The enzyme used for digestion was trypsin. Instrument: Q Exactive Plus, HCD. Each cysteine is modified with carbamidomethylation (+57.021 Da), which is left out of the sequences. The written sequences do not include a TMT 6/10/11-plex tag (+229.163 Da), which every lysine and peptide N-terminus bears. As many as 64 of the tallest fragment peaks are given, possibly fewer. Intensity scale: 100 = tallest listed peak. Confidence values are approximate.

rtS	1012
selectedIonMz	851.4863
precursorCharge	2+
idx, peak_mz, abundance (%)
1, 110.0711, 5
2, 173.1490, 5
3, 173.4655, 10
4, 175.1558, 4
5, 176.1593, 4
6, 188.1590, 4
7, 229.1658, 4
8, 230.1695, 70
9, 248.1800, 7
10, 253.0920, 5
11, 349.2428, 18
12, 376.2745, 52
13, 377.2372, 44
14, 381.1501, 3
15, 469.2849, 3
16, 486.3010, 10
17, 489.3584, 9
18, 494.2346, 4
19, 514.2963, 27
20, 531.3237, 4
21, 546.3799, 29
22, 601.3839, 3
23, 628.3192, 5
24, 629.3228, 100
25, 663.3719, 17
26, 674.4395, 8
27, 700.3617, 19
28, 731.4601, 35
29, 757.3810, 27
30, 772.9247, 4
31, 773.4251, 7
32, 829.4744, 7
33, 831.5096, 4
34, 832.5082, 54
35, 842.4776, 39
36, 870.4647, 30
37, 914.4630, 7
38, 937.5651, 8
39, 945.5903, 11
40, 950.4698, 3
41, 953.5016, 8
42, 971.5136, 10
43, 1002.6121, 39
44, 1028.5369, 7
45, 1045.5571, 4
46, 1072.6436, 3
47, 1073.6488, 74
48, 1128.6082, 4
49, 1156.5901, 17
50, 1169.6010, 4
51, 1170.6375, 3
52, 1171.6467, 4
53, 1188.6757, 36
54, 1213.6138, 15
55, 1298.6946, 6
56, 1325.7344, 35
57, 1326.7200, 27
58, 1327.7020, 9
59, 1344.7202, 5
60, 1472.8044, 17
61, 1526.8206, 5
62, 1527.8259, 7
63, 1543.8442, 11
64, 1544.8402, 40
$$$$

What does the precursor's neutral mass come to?
Subtract 1.00728 from the m/z and multiply the result by 2: 1700.958 Da.

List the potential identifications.
1) FHDAGITGQGIK | 0.99

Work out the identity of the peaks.
ion	m/z
b3	629.3228
y9	1073.6488
cleaved tag	230.1695
y6	832.5082
y1	376.2745
b1	377.2372
p-H2O++	842.4776
y8	1002.6121
y10	1188.6757
y5	731.4601
y11	1325.7344
b6	870.4647
y3	546.3799
b2	514.2963
b5	757.3810
b4	700.3617
a1	349.2428
y11++	663.3719
b9	1156.5901
b10	1213.6138
y7	945.5903
b7	971.5136
a2	486.3010
y2	489.3584
y4	674.4395
b7-H2O	953.5016
b8	1028.5369
imm. H	110.0711
internal HD	253.0920
y10-NH3	1171.6467
internal HDAG	381.1501

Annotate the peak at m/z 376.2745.
The peak at m/z 376.2745 is the ion y1, which here means the last residue (K), charge 1+.

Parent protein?
Serine-type endopeptidase-like protein (CTHT_0039850, G0S8P3, Chaetomium thermophilum), residues 145 to 156.

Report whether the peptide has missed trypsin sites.
It has none.